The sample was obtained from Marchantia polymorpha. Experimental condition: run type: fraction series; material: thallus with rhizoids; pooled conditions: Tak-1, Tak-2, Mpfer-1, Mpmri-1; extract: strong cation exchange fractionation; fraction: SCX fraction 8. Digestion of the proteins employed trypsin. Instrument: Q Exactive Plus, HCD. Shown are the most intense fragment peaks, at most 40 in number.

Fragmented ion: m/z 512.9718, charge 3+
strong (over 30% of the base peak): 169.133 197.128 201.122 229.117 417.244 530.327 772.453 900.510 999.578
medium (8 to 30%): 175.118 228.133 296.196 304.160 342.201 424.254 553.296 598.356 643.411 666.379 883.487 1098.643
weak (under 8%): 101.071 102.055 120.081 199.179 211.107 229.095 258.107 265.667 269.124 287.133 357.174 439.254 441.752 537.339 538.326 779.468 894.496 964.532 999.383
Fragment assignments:
* 101.071 = Q immonium
* 102.055 = E immonium
* 169.133 = internal-PV-28
* 175.118 = y1
* 197.128 = internal-PV
* 201.122 = a2
* 211.107 = b2-18
* 228.133 = internal-VQ
* 229.117 = b2
* 258.107 = internal-QE
* 265.667 = y4^2
* 287.133 = y2-17
* 296.196 = internal-PVV
* 304.160 = y2
* 342.201 = b3
* 357.174 = internal-VQE
* 417.244 = y3
* 424.254 = internal-PVVQ
* 439.254 = b4
* 441.752 = y7-18^2
* 530.327 = y4
* 538.326 = b5
* 553.296 = internal-PVVQE
* 598.356 = y10^2
* 643.411 = y5
* 666.379 = internal-PVVQEI
* 772.453 = y6
* 883.487 = y7-17
* 894.496 = b8
* 900.510 = y7
* 999.578 = y8
* 1098.643 = y9
Peptide call: DLIPVVQEILIER [99%]
Modifications: none; Share of listed intensity explained: 96%; From protein: Ferredoxin--nitrite reductase, chloroplastic (Mp_3g24720, A0AAF6B4F9); Residues: 599-611; Order taken from the database: D1-L2